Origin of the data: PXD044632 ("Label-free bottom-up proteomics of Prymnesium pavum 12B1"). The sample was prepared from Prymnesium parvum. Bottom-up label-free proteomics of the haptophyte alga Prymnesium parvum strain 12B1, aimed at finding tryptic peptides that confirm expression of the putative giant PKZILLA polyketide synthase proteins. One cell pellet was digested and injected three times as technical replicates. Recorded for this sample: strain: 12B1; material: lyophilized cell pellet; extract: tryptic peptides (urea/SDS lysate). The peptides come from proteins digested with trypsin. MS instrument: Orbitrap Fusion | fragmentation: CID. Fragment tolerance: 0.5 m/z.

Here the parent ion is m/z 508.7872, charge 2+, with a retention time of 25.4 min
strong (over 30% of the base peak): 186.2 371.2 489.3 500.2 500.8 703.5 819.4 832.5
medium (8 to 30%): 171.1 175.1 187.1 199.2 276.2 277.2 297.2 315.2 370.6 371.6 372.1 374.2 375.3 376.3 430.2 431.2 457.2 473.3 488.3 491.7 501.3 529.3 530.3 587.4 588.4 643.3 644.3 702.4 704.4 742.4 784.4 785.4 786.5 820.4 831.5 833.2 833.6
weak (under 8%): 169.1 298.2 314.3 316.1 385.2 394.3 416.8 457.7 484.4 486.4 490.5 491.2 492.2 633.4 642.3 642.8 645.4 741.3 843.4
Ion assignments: 175.1 is y1; 276.2 is y2; 375.3 is y3; 488.3 is y4; 587.4 is y5; 702.4 is y6; 831.5 is y7; 186.2 is b2; 315.2 is b3; 430.2 is b4; 529.3 is b5; 642.3 is b6; 741.3 is b7; 371.2 is b7^2; 169.1 is b2-NH3; 297.2 is b3-H2O; 500.2 is precursor-H2O^2
Top hit: GKEDVLVTR
Reliability: secure, 99%
Precursor mass error: -6.3 ppm; Explained intensity: 29%; Bond coverage: 7 of 8; Observed mass: 1015.560 Da